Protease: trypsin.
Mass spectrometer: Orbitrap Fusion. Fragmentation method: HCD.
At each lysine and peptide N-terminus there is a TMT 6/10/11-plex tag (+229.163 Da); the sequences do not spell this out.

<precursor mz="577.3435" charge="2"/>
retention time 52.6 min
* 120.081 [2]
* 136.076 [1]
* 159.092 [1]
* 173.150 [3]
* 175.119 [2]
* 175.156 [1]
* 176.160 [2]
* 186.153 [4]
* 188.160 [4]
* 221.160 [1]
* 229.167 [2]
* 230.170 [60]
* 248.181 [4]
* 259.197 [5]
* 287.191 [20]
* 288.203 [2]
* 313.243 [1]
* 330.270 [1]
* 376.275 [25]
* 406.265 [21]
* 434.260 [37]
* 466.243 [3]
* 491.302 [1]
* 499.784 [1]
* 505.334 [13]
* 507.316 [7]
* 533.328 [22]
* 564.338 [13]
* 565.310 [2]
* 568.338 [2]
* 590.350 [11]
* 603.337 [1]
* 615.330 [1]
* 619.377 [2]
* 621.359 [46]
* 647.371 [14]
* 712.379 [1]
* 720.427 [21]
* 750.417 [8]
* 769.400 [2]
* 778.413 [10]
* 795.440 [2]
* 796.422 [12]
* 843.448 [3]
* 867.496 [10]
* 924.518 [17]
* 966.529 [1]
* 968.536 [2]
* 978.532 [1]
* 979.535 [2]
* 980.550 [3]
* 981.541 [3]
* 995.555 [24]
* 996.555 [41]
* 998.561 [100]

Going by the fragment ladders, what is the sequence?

The precursor is at m/z 577.3435, its charge is 2+, and its neutral mass is 1152.672 Da.

The y-ion series, read from the C-terminus, with a start of 19.018 (water plus a proton):
y1 376.275: +357.257 = K(+229.16)
y2 507.316: +131.041 = M
y3 564.338: +57.022 = G
y4 621.359: +57.021 = G
y5 720.427: +99.068 = V
y6 867.496: +147.069 = F
From the end of the y ladder to the whole peptide (MH+): 286.18 = G with the terminal +229.16

The b ions, taken from the N-terminus, build up from a proton (1.007):
b1 287.191: +286.184 = G with the terminal +229.16
b2 434.260: +147.069 = F
b3 533.328: +99.068 = V
b4 590.350: +57.022 = G
b5 647.371: +57.021 = G
b6 778.413: +131.042 = M
Spacing between the final b ion and MH+ minus water: 357.26 = K(+229.16)

Peptide: GFVGGMK | calculated mass: 1152.673 Da.

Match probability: 99%
Annotation: 230.17 cleaved tag, 621.36 y4+, 434.26 b2+, 376.28 y1+, 533.33 b3+, 720.43 y5+, 406.27 a2+, 287.19 b1+, 647.37 b5+, 505.33 a3+, 564.34 y3+, 590.35 b4+, 778.41 b6+, 867.50 y6+, 750.42 a6+, 507.32 y2+, 259.20 a1+, 120.08 immonium F, 619.38 a5+, 568.34 p-H2O++